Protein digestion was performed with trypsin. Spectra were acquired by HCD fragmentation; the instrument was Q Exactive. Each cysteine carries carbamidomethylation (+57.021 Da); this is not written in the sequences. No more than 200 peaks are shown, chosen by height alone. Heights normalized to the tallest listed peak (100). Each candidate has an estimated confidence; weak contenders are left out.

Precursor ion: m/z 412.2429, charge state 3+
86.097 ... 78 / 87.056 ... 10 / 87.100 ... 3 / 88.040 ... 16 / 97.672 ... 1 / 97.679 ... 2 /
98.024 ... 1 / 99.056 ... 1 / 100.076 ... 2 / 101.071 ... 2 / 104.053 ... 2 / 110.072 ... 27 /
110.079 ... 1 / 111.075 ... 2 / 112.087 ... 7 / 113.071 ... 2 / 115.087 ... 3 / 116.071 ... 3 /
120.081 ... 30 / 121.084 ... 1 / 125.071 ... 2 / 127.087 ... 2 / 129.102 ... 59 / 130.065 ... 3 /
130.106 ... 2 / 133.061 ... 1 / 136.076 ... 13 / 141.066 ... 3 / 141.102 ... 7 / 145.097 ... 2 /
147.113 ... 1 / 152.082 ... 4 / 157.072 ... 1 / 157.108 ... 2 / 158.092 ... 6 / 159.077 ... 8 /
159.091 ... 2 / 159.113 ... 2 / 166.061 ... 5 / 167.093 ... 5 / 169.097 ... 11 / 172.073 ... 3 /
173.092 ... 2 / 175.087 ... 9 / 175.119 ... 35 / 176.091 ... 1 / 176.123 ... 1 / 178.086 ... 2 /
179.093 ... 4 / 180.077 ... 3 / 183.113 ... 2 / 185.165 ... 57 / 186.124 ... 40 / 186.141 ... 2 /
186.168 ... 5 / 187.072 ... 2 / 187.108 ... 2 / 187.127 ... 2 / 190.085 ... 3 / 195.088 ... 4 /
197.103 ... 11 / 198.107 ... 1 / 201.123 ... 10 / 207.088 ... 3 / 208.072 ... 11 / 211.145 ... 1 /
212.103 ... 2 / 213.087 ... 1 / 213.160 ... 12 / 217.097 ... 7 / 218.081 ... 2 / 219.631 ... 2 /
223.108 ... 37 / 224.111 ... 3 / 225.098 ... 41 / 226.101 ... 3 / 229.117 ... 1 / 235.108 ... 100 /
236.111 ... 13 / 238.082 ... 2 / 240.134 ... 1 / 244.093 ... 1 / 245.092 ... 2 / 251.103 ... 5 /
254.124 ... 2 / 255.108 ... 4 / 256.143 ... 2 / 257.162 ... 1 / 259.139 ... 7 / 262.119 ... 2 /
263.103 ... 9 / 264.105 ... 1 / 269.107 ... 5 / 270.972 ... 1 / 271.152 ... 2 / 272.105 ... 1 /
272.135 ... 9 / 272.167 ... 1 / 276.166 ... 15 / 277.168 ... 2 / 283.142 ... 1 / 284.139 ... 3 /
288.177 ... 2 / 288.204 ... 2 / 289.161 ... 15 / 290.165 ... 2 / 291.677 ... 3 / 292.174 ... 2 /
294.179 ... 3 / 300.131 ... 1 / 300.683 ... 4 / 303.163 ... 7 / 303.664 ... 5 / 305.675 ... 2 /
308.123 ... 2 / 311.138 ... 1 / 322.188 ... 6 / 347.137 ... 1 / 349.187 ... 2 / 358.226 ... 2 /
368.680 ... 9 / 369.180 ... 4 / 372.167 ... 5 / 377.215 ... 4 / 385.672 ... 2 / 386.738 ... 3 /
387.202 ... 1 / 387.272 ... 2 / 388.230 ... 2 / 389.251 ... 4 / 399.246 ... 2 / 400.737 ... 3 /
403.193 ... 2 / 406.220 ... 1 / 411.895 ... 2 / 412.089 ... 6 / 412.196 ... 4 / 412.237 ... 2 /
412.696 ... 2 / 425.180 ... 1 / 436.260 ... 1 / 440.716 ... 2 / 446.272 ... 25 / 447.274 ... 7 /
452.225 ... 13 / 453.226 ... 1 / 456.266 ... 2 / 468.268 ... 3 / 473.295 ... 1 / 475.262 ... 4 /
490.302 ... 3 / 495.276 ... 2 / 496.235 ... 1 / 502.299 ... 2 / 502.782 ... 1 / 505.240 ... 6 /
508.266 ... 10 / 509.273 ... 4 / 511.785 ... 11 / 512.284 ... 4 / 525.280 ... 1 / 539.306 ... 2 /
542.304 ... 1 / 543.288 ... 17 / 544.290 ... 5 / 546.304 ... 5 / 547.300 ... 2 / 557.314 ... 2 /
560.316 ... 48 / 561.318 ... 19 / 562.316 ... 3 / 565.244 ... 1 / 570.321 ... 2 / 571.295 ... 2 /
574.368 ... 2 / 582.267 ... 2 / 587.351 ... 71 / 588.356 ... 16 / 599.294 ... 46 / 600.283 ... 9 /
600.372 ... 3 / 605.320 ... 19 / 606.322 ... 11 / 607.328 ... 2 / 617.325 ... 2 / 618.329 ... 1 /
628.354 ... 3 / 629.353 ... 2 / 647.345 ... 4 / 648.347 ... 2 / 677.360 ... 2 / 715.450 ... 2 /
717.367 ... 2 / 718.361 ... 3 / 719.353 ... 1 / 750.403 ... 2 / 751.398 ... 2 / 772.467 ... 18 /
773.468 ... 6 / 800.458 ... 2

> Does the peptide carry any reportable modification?
No, none.

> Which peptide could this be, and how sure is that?
LVSYGKPLTTR (secure, 99%)

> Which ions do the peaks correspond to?
86.097 = imm(L/I), 87.100 = imm(L/I) 13C, 112.087 = imm(R-NH3), 136.076 = imm(Y), 157.108 = y1-H2O+, 158.092 = y1-NH3+, 175.119 = y1+, 176.123 = y1+ 13C, 185.165 = a2+, 186.168 = a2+ 13C, 213.160 = b2+, 259.139 = y2-NH3+, 276.166 = y2+, 277.168 = y2+ 13C, 294.179 = y5++, 308.123 = SYG internal, 349.187 = YGK internal, 358.226 = y6++, 377.215 = y3+, 386.738 = y7++, 468.268 = y8++, 490.302 = y4+, 502.782 = y9-H2O++, 511.785 = y9++, 512.284 = y9++ 13C, 570.321 = y5-NH3+, 587.351 = y5+, 588.356 = y5+ 13C, 715.450 = y6+, 772.467 = y7+, 773.468 = y7+ 13C
Apparently also in the isolation window: RNKGTAPWFR (3+), giving 271.152 = b2+, 322.188 = y2+, 399.246 = b3+, 456.266 = b4+, 508.266 = y3+, 557.314 = b5+, 605.320 = y4+, 628.354 = b6+